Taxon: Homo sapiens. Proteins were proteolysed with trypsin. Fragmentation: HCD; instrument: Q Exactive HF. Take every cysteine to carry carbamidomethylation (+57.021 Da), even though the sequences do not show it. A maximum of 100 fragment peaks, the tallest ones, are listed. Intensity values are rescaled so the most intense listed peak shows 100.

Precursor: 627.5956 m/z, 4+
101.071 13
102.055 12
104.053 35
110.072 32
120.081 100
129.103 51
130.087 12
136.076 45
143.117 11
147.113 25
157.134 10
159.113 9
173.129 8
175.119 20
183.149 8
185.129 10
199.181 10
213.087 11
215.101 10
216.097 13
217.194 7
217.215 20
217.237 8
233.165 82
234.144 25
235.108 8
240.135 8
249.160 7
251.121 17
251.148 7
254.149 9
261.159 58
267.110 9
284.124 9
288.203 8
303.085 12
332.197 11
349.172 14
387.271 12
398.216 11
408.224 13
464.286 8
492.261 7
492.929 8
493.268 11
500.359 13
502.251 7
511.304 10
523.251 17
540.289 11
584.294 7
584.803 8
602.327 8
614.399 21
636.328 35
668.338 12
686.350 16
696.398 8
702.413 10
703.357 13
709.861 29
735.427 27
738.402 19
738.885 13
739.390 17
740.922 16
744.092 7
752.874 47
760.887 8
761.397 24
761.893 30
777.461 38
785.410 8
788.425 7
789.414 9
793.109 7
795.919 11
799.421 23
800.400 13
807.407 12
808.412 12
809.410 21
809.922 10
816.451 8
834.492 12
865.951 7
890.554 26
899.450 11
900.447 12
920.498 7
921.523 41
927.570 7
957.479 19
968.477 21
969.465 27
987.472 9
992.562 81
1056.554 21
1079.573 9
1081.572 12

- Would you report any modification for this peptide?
  No reportable modification.

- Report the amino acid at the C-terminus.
  R (arginine).

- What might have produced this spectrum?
    MFEHLLQKPNEHILYNLVLR (0.99)

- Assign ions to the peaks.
  101.071	Imm-Q
102.055	Imm-E
104.053	Imm-M
110.072	Imm-H
120.081	Imm-F
136.076	Imm-Y
175.119	y1
251.121	a2
288.203	y2
387.271	y3
500.359	y4
502.251	b12 3+
614.399	y5
740.922	y12 2+
752.874	b12 2+
777.461	y6
800.400	b13-H2O 2+
809.410	b13 2+
865.951	b14 2+
890.554	y7
899.450	b7
Probably mixed in: KVNAEGSVDSVFSQVCTHLDALK, 4+, precursor 626.82. Ions: y1 147.113, b7 686.350, b9 900.447, y8 957.479, b10 987.472, y9 1056.554